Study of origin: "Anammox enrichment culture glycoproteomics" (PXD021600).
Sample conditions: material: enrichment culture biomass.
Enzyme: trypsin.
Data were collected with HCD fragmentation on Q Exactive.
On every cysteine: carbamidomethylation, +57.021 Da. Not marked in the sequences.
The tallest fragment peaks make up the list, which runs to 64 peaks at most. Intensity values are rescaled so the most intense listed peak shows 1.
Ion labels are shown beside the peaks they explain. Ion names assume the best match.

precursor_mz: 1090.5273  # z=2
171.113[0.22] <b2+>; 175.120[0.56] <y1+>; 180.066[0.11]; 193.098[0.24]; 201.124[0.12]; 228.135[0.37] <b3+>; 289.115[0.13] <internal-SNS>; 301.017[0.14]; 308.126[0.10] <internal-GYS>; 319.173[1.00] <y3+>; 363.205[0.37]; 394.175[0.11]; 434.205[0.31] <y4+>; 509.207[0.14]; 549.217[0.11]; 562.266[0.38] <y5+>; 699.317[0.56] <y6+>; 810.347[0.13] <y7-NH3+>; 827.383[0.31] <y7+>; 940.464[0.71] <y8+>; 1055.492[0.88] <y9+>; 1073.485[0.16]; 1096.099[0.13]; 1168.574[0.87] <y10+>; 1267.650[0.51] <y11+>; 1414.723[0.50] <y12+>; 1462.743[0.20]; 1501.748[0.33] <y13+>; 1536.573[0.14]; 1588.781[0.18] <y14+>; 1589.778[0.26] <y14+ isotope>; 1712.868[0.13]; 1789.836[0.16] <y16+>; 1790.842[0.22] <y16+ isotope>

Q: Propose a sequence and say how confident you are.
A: VAGYSNSSFVIDLQHQDGSR, 99%

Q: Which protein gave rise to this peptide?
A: S-layer protein (KsCSTR_09970, A0A6G7GLF5, Kuenenia stuttgartiensis), residues 563 to 582.

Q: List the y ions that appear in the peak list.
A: y1, y3, y4, y5, y6, y7, y8, y9, y10, y11, y12, y13, y14 and y16.

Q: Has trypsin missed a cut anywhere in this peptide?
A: No.

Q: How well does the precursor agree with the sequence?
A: Calculated m/z 1090.5220 implies an error of +4.9 ppm.